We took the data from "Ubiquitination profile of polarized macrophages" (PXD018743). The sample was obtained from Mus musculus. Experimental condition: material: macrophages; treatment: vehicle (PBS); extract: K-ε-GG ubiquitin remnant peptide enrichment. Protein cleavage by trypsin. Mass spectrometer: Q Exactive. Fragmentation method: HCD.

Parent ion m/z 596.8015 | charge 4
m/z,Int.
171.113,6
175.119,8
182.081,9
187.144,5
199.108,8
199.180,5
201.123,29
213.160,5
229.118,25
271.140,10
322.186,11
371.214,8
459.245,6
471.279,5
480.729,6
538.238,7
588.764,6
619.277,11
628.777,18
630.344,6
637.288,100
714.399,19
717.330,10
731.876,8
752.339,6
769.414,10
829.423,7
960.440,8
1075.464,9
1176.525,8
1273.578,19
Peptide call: VEAK[GG]QVLASAPTDNNLC[Carbamidomethyl]HFR
How sure: 0.99
Modifications: a diglycine remnant of ubiquitin on K4 and carbamidomethylation on C17
Formula: C101H162N32O33S
Theoretical neutral mass: 2383.1703 Da
Error: +2.8 ppm
From protein: Pyrroline-5-carboxylate reductase 3 (Pycr3, Q9DCC4)
Location: 33-52
Protein's organism: Mus musculus
Matched peaks: 171.113 int PT-CO; 175.119 y1; 199.108 int PT; 201.123 a2; 213.160 int VL; 229.118 b2; 322.186 y2; 459.245 y3; 480.729 y7++; 538.238 y8++; 588.764 y9++; 619.277 y4; 628.777 y10-NH3++; 637.288 y10++; 769.414 b6; 960.440 y7; 1075.464 y8; 1176.525 y9; 1273.578 y10